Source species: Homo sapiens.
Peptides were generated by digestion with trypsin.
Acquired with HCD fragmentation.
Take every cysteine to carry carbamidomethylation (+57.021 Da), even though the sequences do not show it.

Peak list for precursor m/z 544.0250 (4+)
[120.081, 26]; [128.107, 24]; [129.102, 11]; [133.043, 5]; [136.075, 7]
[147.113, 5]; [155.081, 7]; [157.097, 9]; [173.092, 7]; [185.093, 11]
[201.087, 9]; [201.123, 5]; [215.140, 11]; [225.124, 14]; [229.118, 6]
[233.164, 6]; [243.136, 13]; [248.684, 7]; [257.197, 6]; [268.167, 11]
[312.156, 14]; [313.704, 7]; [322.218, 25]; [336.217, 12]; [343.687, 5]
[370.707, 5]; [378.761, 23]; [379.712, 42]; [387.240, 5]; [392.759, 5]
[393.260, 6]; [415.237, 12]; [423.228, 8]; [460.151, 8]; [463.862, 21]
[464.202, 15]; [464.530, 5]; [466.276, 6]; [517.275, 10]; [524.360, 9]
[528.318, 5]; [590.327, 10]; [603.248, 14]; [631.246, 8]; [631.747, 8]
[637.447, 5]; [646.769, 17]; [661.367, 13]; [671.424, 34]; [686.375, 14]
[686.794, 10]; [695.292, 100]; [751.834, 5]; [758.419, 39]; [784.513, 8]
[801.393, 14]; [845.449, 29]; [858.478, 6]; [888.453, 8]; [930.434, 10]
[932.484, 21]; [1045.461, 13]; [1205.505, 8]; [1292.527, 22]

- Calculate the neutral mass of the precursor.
  With 1.00728 as the proton mass, (m/z − 1.00728) × 4 = 2172.071 Da.

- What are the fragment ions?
  147.11 [y1 +K]; 466.28 [y3 +YR]; 686.38 [y5 +GY]; 343.69 [y5 2+]; 801.39 [y6 +D]; 930.43 [y7 +E]; 1045.46 [y8 +D]; 1205.51 [y9 +C]; 603.25 [y9 2+]; 1292.53 [y10 +S]; 646.77 [y10 2+]; 695.29 [y11 2+ +P]; 463.86 [y11 3+]; 751.83 [y12 2+ +I]; 257.20 [b2 +KK]; 129.10 [b2 2+]; 524.36 [b5 +PGI]; 671.42 [b6 +F]; 336.22 [b6 2+]; 784.51 [b7 +I]; 392.76 [b7 2+]; 393.26 [b4-H2O]; 155.08 [int(PG)]; 157.10 [int(PS-CO)]; 185.09 [int(PS)]; 268.17 [int(PGI)]; 415.24 [int(PGIF)]; 460.15 [int(PSCD)]; 528.32 [int(PGIFI)]; 120.08 [immonium F]; 133.04 [immonium C(cam)]; 136.08 [immonium Y]

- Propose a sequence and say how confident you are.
  KKPGIFIPSCDEDGYYRK
Match confidence: high